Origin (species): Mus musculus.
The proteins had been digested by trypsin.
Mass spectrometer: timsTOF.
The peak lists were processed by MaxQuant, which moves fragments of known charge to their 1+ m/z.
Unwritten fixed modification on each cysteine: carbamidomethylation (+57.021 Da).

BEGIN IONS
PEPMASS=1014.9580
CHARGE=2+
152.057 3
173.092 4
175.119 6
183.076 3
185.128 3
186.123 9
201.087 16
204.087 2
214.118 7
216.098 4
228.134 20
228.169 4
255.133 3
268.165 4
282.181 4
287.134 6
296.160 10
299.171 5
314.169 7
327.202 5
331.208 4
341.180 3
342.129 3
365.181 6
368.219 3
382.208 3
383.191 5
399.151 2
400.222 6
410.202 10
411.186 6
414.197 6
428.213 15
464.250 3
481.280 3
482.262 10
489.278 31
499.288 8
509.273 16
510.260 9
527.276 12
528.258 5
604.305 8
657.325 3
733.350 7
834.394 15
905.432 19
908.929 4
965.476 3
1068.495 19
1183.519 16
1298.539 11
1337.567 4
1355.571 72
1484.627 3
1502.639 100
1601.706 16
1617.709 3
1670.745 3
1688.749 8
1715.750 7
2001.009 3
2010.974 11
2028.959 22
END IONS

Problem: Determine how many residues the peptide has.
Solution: A total of 19 residues.

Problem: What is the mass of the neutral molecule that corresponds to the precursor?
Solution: First m/z − 1.00728, then × 2: 2027.901 Da.

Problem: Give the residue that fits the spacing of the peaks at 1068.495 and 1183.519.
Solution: The gap is 115.024, which matches aspartate (D), residue mass 115.027.

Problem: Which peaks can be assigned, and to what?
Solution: y1 175.119; y3 331.208; y5 489.278; y6 604.305; y7 733.350; y8 834.394; y9 905.432; y10 1068.495; y11 1183.519; y12 1298.539; y13 1355.571; y14 1502.639; y15 1601.706; y16 1715.750; b2 201.087; b3 314.169; b4 428.213; y13-H2O 1337.567; y14-H2O 1484.627; b2-H2O 183.076; b3-H2O 296.160; b4-H2O 410.202; b4-NH3 411.186; b5-H2O 509.273; b5-NH3 510.260; b6-NH3 657.325; a2 173.092; a4 400.222; int(AL) 185.128; int(NV-CO) 186.123; int(NV) 214.118; int(GTG) 216.098; int(LN) 228.134; int(ALN) 299.171; int(LNV) 327.202

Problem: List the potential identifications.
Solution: EALNVFGDDYATEDGTGVR
Assignment confidence: high, 99%
Runners-up: none found